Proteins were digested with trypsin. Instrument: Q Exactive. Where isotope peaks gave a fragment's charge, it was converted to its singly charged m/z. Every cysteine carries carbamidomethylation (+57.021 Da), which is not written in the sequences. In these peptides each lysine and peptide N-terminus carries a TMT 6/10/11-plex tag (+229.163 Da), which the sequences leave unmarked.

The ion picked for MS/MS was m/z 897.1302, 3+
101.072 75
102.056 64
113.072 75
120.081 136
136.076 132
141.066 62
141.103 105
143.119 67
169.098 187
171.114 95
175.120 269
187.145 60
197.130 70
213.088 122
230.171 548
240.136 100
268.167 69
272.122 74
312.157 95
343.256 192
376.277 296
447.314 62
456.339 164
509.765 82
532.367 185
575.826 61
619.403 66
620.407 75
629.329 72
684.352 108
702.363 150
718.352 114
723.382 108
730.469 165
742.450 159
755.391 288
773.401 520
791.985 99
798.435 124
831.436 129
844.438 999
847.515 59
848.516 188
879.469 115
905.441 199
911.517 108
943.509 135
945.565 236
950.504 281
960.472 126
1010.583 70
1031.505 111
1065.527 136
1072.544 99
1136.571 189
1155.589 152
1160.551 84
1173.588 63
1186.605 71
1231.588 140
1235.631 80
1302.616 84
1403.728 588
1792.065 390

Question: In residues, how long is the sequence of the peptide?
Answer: The peptide has 26 residues.

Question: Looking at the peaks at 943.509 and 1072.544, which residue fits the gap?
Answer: Subtraction gives 129.035, which matches the residue mass of glutamate (E) (129.043).

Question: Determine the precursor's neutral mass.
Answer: The neutral mass is 2688.369 Da, from (m/z − 1.00728) × 3.

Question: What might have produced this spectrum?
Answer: AAEGGSAAVETLPAVADAGVSQFVSR
Estimated probability: 90%
Alternative assignments: none in contention

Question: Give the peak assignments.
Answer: y1 +R at 175.120, y6 at 723.382, y8 +GV at 879.469, y9 +A at 950.504, y10 +D at 1065.527, y11 +A at 1136.571, y12 +V at 1235.631, y14 +PA at 1403.728, b6 at 702.363, b7 +A at 773.401, b8 +A at 844.438, b9 +V at 943.509, b10 +E at 1072.544, b11 +T at 1173.588, y25-NH3++ at 1186.605, b6-H2O at 684.352, b7-H2O at 755.391, b11-H2O at 1155.589, int PA-CO at 141.103, int AV-CO at 143.119, int PA at 169.098, int AV at 171.114, int PAV at 268.167, immonium Q at 101.072, immonium E at 102.056, immonium F at 120.081, intact tag at 230.171

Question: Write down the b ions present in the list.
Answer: b6, b7, b8, b9, b10 and b11.

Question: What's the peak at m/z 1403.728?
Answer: The ion y14 gives the peak at m/z 1403.728; it corresponds to the last 14 residues (PAVADAGVSQFVSR), charge 1+.

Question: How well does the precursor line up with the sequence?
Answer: With a calculated m/z of 897.1380, the error comes to -8.7 ppm.

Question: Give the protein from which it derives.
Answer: Electron transfer flavoprotein subunit alpha (fixB, Q0KDF9), residues 156 to 181.